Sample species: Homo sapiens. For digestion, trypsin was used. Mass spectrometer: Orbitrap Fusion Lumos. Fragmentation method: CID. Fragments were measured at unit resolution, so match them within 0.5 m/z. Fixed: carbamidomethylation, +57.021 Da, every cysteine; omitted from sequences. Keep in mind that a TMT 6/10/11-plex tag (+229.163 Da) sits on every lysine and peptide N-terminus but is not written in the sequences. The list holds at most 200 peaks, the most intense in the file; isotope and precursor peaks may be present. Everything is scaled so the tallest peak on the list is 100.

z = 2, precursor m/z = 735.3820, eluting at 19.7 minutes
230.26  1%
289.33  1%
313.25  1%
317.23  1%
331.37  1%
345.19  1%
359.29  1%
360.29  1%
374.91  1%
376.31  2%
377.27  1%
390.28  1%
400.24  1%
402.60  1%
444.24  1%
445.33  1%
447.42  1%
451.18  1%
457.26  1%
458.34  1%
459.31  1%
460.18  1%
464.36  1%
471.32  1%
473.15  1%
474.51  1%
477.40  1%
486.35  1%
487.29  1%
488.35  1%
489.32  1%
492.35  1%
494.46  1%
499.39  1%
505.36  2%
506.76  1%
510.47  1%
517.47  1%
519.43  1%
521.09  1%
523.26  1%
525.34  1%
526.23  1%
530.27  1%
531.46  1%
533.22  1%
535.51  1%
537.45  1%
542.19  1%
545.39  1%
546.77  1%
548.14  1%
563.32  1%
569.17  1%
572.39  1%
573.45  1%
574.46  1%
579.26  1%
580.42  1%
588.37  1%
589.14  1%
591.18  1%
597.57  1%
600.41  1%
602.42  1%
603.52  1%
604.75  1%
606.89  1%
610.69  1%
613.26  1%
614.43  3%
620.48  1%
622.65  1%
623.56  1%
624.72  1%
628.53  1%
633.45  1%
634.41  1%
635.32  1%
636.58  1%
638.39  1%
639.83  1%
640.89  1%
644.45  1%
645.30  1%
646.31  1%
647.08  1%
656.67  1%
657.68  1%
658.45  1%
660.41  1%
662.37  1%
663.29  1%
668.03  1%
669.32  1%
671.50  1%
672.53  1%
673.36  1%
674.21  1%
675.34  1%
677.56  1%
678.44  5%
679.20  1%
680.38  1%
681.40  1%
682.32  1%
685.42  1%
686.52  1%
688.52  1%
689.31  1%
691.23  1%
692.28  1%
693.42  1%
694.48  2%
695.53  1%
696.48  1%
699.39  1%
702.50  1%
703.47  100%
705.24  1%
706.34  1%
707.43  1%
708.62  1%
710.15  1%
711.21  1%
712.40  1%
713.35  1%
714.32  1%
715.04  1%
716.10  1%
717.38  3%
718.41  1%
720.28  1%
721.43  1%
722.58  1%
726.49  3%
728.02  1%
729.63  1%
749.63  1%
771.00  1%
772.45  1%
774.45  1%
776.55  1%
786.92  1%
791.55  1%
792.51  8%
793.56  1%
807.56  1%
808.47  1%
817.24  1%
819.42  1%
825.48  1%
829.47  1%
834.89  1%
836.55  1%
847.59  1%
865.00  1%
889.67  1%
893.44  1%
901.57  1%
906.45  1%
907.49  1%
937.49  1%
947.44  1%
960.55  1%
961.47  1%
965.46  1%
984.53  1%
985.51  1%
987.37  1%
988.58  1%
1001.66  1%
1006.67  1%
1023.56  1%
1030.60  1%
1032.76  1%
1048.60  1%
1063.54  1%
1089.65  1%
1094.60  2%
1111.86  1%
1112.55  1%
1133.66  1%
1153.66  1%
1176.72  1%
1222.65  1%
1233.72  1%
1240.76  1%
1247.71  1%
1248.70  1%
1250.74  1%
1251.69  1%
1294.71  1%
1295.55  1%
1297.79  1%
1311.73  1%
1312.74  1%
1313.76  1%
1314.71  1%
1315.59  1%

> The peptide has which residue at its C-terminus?
It is lysine (K).

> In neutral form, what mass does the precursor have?
The calculation (m/z − 1.00728) × 2 returns 1468.749 Da.

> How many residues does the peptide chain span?
Residues: 9.

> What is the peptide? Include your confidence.
- SM(+15.99)VDASEEK (99%)

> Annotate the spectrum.
mz,ion
703.47,y4-H2O
792.51,y5
678.44,b4
726.49,precursor-H2O 2+
793.56,y5 13C

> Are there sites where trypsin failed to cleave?
Zero.

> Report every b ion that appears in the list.
b4.

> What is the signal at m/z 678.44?
Ion: b4. m/z: 678.44. Corresponds to the first 4 residues (SMVD), charge 1+.

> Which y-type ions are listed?
y5.